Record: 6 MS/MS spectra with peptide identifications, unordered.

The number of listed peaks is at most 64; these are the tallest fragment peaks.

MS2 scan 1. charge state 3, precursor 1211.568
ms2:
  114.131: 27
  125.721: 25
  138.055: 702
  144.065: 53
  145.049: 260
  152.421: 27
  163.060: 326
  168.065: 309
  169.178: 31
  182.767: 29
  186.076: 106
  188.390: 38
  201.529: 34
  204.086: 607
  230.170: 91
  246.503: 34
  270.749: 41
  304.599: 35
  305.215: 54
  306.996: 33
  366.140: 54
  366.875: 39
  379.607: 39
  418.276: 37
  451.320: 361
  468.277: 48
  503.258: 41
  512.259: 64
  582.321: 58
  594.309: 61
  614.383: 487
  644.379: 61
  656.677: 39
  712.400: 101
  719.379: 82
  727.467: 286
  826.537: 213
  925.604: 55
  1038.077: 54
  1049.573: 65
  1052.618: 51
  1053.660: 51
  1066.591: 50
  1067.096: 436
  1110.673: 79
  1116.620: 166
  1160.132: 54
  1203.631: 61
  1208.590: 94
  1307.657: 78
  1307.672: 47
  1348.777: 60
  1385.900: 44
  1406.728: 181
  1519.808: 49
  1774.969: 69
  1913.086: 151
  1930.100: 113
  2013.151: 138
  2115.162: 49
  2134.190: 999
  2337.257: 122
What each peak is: 451.320 = y1; 614.383 = y2; 727.467 = y3; 826.537 = y4; 925.604 = y5; 1053.660 = y6; 1110.673 = y7; 1348.777 = y9; 468.277 = b1; 582.321 = b2; 719.379 = b3; 503.258 = b6²⁺; 1203.631 = b8; 138.055 = ox HexNAc fragment; 144.065 = ox HexNAc fragment; 168.065 = ox HexNAc-2H2O; 186.076 = ox HexNAc-H2O; 204.086 = ox HexNAc; 366.140 = ox HexHexNAc; 1067.096 = Y1²⁺; 1930.100 = Y0; 305.215 = tag ion
Candidate: (tmtpro)-YN(HexNAc2Hex8)HTGQVVIYK(tmtpro) (very likely, 90%)
Calculated mass: 3631.6783 Da
From protein: Integrin alpha-1 (Itga1, Q3V3R4)
Residues: 458-468
Protein's organism: Mus musculus
Stretches of unproven order: none

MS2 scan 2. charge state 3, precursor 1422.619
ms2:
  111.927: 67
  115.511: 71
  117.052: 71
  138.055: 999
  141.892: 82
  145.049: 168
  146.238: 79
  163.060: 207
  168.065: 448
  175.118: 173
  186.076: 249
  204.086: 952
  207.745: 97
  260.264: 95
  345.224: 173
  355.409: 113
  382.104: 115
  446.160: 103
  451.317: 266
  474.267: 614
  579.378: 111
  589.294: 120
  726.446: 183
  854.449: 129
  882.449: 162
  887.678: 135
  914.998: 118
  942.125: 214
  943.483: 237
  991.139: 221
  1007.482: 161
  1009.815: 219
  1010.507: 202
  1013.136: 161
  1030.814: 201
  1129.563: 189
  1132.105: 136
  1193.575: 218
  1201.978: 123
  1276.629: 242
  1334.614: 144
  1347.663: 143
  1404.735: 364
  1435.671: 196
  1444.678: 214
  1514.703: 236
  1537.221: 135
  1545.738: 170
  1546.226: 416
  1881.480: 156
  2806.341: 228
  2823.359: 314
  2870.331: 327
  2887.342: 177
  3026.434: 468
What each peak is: 175.118 = y1; 345.224 = y3; 474.267 = y4; 589.294 = y5; 1007.482 = y9; 1193.575 = y10; 882.449 = b5; 1010.507 = b6; 943.483 = y9-CH4SO; 1129.563 = y10-CH4SO; 1276.629 = y11-CH4SO; 1347.663 = y12-CH4SO; 854.449 = a5; 138.055 = ox HexNAc fragment; 168.065 = ox HexNAc-2H2O; 186.076 = ox HexNAc-H2O; 204.086 = ox HexNAc; 1030.814 = Y1³⁺; 1545.738 = Y1²⁺; 2887.342 = Y0
Candidate: (tmtpro)-GNYGWQAGN(HexNAc2Hex6)HSAFWGM(ox)TLDEGIR (very likely, 90%)
Calculated mass: 4264.8225 Da
From protein: Tubulointerstitial nephritis antigen-like (Tinagl1, Q99JR5)
Residues: 152-174
Protein's organism: Mus musculus
Stretches of unproven order: G1-W5, A7-F13, G15-L18, G21-I22

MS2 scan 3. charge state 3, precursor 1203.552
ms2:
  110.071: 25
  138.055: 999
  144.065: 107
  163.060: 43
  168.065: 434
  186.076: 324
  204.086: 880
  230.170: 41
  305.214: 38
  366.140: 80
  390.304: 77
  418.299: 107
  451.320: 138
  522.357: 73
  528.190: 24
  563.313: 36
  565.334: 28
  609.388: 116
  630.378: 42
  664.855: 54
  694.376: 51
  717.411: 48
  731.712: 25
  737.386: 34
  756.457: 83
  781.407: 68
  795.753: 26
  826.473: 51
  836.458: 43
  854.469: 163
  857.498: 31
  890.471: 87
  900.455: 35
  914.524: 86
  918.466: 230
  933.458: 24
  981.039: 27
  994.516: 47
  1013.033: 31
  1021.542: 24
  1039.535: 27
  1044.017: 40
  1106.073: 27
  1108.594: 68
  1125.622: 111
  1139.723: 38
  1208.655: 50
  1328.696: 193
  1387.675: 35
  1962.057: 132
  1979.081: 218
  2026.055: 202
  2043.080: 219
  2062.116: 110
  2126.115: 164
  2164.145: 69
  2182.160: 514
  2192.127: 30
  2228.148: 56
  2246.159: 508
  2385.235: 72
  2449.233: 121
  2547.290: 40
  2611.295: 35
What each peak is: 451.320 = y1; 522.357 = y2; 609.388 = y3; 756.457 = y4; 857.498 = y5; 914.524 = y6; 1125.622 = y8; 563.313 = y8²⁺; 418.299 = b1; 565.334 = b2; 694.376 = b3; 781.407 = b4; 918.466 = b5; 1108.594 = y8-NH3; 630.378 = b3-CH4SO; 717.411 = b4-CH4SO; 854.469 = b5-CH4SO; 900.455 = b5-H2O; 390.304 = a1; 890.471 = a5; 138.055 = ox HexNAc fragment; 144.065 = ox HexNAc fragment; 168.065 = ox HexNAc-2H2O; 186.076 = ox HexNAc-H2O; 204.086 = ox HexNAc; 366.140 = ox HexHexNAc; 528.190 = ox Hex2HexNAc; 2043.080 = Y0; 2246.159 = Y1; 2449.233 = Y2; 2611.295 = Y3; 110.071 = imm(H); 305.214 = tag ion
Candidate: (tmtpro)-IM(ox)ESHPNGTFSAK(tmtpro) with an N-glycan of about 1566 Da, composition not settled (very likely, 90%)

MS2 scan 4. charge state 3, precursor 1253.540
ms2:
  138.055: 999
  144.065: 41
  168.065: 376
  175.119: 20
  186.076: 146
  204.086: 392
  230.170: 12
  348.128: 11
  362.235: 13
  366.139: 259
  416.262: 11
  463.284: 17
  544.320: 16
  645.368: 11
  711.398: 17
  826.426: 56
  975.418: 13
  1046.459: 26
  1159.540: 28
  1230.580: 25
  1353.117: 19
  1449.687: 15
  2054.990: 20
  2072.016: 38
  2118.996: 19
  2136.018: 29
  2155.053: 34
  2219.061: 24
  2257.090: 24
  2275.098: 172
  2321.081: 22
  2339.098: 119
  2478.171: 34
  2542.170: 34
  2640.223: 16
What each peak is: 175.119 = y1; 416.262 = y3; 544.320 = y4; 645.368 = y5; 362.235 = b1; 463.284 = b2; 711.398 = b4; 826.426 = b5; 975.418 = b6; 1046.459 = b7; 1159.540 = b8; 1230.580 = b9; 138.055 = ox HexNAc fragment; 144.065 = ox HexNAc fragment; 168.065 = ox HexNAc-2H2O; 186.076 = ox HexNAc-H2O; 204.086 = ox HexNAc; 366.139 = ox HexHexNAc; 2136.018 = Y0; 2339.098 = Y1; 2542.170 = Y2
Candidate: [+304.2071]-GTFTDC[+45.9877]ALAN[+1622.5816]M[+15.9949]TQQIR (very likely, 90%)
From protein: Collagen alpha-2(VI) chain (Col6a2, Q02788)
Residues: 146-161
Protein's organism: Mus musculus

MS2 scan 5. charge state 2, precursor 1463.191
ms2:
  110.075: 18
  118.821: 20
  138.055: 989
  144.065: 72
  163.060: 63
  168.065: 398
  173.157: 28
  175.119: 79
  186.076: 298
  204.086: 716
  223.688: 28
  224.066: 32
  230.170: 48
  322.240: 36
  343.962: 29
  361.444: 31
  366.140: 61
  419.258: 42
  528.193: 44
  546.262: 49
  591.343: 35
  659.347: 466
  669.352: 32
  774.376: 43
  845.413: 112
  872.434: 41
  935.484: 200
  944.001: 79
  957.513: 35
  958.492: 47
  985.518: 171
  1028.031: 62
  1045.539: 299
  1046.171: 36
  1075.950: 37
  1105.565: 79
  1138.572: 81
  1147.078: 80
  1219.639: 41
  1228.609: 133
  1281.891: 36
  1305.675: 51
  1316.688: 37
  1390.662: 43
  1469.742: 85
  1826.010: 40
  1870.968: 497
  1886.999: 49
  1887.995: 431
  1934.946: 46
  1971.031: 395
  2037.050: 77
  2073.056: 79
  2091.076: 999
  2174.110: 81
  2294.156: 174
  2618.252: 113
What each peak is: 175.119 = y1; 546.262 = y4; 659.347 = y5; 774.376 = y6; 845.413 = y7; 958.492 = y8; 1105.565 = y9; 1305.675 = y11; 419.258 = b1; 669.352 = b3; 138.055 = ox HexNAc fragment; 144.065 = ox HexNAc fragment; 168.065 = ox HexNAc-2H2O; 186.076 = ox HexNAc-H2O; 204.086 = ox HexNAc; 366.140 = ox HexHexNAc; 528.193 = ox Hex2HexNAc; 944.001 = Y0²⁺; 1045.539 = Y1²⁺; 1147.078 = Y2²⁺; 1886.999 = Y0
Candidate: (tmtpro)-NYSIFLADINQER, glycosylated (about 1038 Da of glycan, composition uncertain) (very likely, 90%)

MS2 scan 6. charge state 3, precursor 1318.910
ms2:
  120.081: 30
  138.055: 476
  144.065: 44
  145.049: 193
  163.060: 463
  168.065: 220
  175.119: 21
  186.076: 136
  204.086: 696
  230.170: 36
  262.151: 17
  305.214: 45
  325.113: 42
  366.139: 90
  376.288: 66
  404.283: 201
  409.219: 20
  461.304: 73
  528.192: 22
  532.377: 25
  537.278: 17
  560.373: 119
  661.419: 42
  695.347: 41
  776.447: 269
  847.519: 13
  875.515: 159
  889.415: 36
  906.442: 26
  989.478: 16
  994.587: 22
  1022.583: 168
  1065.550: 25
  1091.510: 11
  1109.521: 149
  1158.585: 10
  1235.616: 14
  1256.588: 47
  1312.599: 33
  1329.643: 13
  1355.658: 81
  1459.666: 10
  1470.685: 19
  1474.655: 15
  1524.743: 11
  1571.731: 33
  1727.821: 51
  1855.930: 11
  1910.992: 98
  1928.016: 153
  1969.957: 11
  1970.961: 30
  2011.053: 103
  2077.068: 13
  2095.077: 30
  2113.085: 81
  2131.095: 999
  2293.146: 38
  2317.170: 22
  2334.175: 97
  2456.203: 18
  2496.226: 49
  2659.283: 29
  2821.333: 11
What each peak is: 175.119 = y1; 262.151 = y2; 409.219 = y3; 537.278 = y4; 695.347 = y6; 906.442 = y8; 1524.743 = y14; 404.283 = b1; 461.304 = b2; 560.373 = b3; 661.419 = b4; 776.447 = b5; 875.515 = b6; 1022.583 = b7; 889.415 = y8-NH3; 376.288 = a1; 532.377 = a3; 847.519 = a6; 994.587 = a7; 138.055 = ox HexNAc fragment; 144.065 = ox HexNAc fragment; 168.065 = ox HexNAc-2H2O; 186.076 = ox HexNAc-H2O; 204.086 = ox HexNAc; 366.139 = ox HexHexNAc; 528.192 = ox Hex2HexNAc; 1329.643 = Y4²⁺; 1928.016 = Y0; 2131.095 = Y1; 2334.175 = Y2; 2496.226 = Y3; 120.081 = imm(F); 305.214 = tag ion
Candidate: (tmtpro)-VGVTDVFPN(HexNAc2Hex10)GTQFSR (very likely, 90%)
Calculated mass: 3953.6994 Da
From protein: Meprin A subunit beta (Mep1b, Q61847)
Residues: 540-554
Protein's organism: Mus musculus
Stretches of unproven order: P8-N9, G10-T11

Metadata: Sample: Mus musculus. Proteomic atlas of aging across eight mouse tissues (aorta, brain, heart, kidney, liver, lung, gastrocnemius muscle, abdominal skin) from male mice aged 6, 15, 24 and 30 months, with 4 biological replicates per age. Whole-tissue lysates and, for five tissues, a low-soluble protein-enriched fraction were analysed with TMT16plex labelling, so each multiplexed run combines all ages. The digest was prepared with trypsin. The instrument was Orbitrap Fusion Lumos.